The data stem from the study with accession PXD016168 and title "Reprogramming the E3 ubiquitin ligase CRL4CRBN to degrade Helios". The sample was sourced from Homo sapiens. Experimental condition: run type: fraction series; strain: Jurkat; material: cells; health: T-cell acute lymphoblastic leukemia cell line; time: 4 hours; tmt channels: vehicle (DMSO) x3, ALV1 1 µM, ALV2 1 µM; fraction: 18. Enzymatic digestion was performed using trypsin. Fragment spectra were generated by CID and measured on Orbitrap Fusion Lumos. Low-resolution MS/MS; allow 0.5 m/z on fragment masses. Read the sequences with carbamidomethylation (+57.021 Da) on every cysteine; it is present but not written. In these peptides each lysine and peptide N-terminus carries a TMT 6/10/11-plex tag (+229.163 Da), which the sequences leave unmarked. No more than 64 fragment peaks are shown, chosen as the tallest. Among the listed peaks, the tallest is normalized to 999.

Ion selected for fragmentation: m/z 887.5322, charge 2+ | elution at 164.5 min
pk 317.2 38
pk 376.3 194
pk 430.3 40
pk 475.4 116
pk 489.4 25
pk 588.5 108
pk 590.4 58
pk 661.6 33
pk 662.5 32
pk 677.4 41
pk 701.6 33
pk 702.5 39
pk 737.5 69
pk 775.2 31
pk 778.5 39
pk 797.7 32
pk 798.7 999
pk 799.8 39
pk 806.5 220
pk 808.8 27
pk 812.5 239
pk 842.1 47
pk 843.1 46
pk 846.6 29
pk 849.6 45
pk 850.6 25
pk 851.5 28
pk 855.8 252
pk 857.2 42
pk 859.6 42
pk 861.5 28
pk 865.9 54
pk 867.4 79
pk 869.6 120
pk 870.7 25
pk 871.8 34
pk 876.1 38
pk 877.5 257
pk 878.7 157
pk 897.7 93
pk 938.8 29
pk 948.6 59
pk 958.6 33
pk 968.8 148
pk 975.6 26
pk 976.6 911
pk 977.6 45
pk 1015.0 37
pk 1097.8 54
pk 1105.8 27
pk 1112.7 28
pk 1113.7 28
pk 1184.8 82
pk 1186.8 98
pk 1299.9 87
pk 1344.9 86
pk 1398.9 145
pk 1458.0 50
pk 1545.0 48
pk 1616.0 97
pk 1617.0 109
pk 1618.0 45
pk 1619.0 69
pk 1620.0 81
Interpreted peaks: y1 +K at 376.3, y2 +V at 475.4, y3 +L at 588.5, y4 +L at 701.6, y5 +P at 798.7, y6 +V at 897.7, y7 +A at 968.8, y8 +E at 1097.8, y9 +S at 1184.8, y10 +C at 1344.9, y11 +L at 1458.0, b1 +S at 317.2, b2 +L at 430.3, b3 +C at 590.4, b4 +S at 677.4, b5 +E at 806.5, b6 +A at 877.5, b7 +V at 976.6, b9 +PL at 1186.8, b10 +L at 1299.9, b11 +V at 1398.9, b6-18 at 859.6, b7-18 at 958.6, a5 at 778.5, a7 at 948.6, y5 iso1 at 799.8, b7 iso1 at 977.6
Best candidate: SLCSEAVPLLVK
ID confidence: 99%
Elemental formula: C74[13C]8H142N16[15N]2O22S | Theoretical neutral mass: 1773.0476 Da | Error: +1.3 ppm | Explained intensity: 65% | Bond coverage: 11 of 11 | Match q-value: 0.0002 | Source protein: Ran-binding protein 6 (RANBP6, O60518) | Location: 950-961 | Observed mass: 1773.050 Da | Order not fixed by the main ion series: none